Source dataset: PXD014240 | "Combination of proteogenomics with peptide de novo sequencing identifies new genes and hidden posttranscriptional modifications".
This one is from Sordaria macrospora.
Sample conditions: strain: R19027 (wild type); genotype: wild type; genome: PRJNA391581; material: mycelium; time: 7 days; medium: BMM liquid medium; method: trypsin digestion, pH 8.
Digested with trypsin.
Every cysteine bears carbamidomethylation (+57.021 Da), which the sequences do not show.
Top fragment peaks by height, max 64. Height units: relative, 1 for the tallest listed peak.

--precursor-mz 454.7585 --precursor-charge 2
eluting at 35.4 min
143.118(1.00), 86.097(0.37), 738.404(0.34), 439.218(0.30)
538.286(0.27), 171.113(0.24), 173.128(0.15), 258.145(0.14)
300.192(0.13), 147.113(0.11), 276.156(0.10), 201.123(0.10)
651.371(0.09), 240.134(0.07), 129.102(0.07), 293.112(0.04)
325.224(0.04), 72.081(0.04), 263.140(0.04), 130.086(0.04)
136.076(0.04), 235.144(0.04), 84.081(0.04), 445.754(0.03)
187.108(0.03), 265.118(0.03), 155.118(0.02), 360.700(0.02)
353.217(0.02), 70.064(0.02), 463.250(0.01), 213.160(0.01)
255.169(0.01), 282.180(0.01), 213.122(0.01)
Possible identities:
1. GLSLVYEK, 99%
Mods: none | Chemical formula: C42H69N9O13 | Monoisotopic mass: 907.5015 Da | Precursor mass error: +1.1 ppm | Share of listed intensity explained: 96% | Cleavages seen: 6 of 7 | Protein match: ECM29 protein (SMACR_01454, A0A8S8ZUE5) | Protein positions: 999-1006 | Measured neutral mass: 907.502 Da
Peak annotations:
72.081	imm(V)
84.081	imm(K-NH3)
86.097	imm(L/I)
129.102	y1-H2O
130.086	y1-NH3
136.076	imm(Y)
143.118	a2
147.113	y1
171.113	b2
173.128	internal LS-CO
201.123	internal LS
213.160	internal LV
235.144	internal VY-CO
240.134	b3-H2O
258.145	b3
263.140	internal VY
265.118	internal YE-CO
276.156	y2
282.180	internal SLV-H2O
293.112	internal YE
300.192	internal SLV
353.217	b4-H2O
360.700	y6-H2O++
439.218	y3
445.754	prec-H2O++
538.286	y4
651.371	y5
738.404	y6